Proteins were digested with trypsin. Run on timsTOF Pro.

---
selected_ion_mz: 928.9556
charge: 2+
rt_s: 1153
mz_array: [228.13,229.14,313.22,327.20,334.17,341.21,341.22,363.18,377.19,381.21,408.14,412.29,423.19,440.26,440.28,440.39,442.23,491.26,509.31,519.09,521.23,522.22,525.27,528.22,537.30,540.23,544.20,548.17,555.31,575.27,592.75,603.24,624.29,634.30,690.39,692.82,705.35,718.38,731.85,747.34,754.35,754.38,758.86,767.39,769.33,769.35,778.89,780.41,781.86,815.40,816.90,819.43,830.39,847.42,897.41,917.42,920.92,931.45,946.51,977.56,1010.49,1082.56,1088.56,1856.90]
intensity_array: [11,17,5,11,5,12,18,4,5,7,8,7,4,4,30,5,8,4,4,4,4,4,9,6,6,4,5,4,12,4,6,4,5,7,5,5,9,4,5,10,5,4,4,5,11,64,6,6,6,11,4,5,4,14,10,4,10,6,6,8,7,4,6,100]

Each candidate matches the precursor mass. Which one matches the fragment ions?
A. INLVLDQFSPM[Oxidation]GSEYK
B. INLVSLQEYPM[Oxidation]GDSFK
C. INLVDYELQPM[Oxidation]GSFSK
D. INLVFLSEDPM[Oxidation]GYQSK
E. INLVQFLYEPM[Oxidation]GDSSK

Candidate C: INLVDYELQPM[Oxidation]GSFSK. Matched b and y fragment ions: 5 for A, 6 for B, 14 for C, 6 for D and 5 for E.

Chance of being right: 99%
Peak identities:
b2	228.13
a3	313.22
b3	341.22
y3	381.21
int(DYE)	408.14
a4	412.29
b4	440.28
int(NLVD)	442.23
y5	525.27
b5-H2O	537.30
b5	555.31
b6	718.38
y13(2+)	758.86
y7	769.35
y14(2+)	815.40
a7	819.43
b7-NH3	830.39
b7	847.42
y8	897.41
y9	1010.49
b9	1088.56
parent	1856.90